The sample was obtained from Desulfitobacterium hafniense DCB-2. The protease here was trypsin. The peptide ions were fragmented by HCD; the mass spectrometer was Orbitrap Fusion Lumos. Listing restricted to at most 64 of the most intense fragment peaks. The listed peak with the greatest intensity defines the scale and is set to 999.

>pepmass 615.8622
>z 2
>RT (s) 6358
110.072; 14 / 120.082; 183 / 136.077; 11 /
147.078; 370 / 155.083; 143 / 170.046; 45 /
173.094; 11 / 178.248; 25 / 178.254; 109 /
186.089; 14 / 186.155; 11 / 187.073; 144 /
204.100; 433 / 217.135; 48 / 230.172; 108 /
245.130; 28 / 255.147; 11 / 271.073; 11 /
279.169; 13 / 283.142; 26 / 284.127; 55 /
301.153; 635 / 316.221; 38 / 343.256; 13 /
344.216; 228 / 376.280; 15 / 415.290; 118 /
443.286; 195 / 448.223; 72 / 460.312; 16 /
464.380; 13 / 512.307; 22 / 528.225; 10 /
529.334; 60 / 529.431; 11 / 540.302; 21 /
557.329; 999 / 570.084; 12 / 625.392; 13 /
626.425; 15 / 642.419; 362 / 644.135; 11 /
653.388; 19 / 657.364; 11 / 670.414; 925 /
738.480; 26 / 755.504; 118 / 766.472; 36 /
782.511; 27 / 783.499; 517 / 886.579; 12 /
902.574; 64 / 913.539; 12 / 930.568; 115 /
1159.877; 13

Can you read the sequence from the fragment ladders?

The precursor ion at m/z 615.8622 carries charge 2+, so its neutral mass is 1229.710 Da.

Starting from water plus a proton (19.018), the y series reads from the C-terminus:
y1 147.078: +128.060 = Q
y2 204.100: +57.022 = G
y3 301.153: +97.053 = P
y4 448.223: +147.070 = F
The last y ion falls 782.49 short of MH+, which corresponds to an open gap

Beginning at a proton (1.007), read the b ions from the N-terminus:
b1 344.216: +343.209 = N with the terminal +229.16
b2 443.286: +99.070 = V
b3 557.329: +114.043 = N
b4 670.414: +113.085 = L/I
b5 783.499: +113.085 = L/I
b6 930.568: +147.069 = F
MH+ minus water minus the last b ion: 282.14 = an open gap

This spectrum was matched to [TMT6plex]-NVNLIFPGQ, which has a computed mass of 1229.697 Da. These steps cannot tell L from I.

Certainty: confident
Interpreted peaks:
120.082 immonium F
147.078 y1
155.083 int PG
186.089 y2-H2O
187.073 y2-NH3
204.100 y2
217.135 int FP-CO
230.172 cleaved tag
245.130 int FP
283.142 y3-H2O
284.127 y3-NH3
301.153 y3
316.221 a1
344.216 b1
415.290 a2
443.286 b2
448.223 y4
529.334 a3
540.302 b3-NH3
557.329 b3
642.419 a4
653.388 b4-NH3
657.364 y6-NH3
670.414 b4
755.504 a5
766.472 b5-NH3
783.499 b5
902.574 a6
913.539 b6-NH3
930.568 b6